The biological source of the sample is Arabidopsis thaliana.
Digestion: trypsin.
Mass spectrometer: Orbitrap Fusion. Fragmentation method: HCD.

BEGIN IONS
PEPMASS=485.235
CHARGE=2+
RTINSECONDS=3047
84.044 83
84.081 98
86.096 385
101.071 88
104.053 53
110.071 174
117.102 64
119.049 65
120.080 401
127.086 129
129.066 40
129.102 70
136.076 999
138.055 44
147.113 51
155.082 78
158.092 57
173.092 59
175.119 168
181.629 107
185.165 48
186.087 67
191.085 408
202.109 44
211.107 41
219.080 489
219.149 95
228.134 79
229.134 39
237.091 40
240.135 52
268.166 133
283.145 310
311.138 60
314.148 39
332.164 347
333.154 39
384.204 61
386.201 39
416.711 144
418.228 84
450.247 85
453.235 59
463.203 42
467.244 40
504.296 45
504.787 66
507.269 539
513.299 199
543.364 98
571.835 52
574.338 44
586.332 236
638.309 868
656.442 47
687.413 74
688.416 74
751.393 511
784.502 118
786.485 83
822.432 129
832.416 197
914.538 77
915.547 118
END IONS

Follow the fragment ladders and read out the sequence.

The precursor ion (m/z 485.235, charge 2+) has a neutral mass of 968.455 Da.

The y series is read from the C-terminus and starts from water plus a proton (19.018):
y1 175.119: +156.101 = R
y(n) 450.247: +275.128 = a gap that fits F + Q, or K + M(+15.99) (order open)
y(n) 507.269: +57.022 = G
y(n) 638.309: +131.040 = M
y(n) 751.393: +113.084 = L/I
y(n) 822.432: +71.039 = A
What remains between the final y ion and the whole peptide (MH+)? 147.03 = M(+15.99)

From a start of one proton (1.007), the b ions read from the N-terminal end:
b2 219.080: +218.073 = a gap that fits A + M(+15.99), or M + S (order open)
b3 332.164: +113.084 = L/I
b4 463.203: +131.039 = M

Partial sequence: M(ox)ALMG<gap 275.128>R. Read L as L or I.

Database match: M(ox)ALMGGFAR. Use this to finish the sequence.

- GFA: calculated 275.127, observed 275.128
Peptide mass: 968.457 Da (calculated).

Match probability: 0.99
Peak labels: 86.096 = immonium L/I | 104.053 = immonium M | 120.080 = immonium F | 155.082 = b2-CH4SO | 158.092 = y1-NH3 | 175.119 = y1 | 191.085 = a2 | 219.080 = b2 | 268.166 = b3-CH4SO | 332.164 = b3 | 333.154 = int GGFA | 450.247 = y4 | 453.235 = precursor-CH4SO^2+ | 463.203 = b4 | 507.269 = y5 | 638.309 = y6 | 751.393 = y7 | 822.432 = y8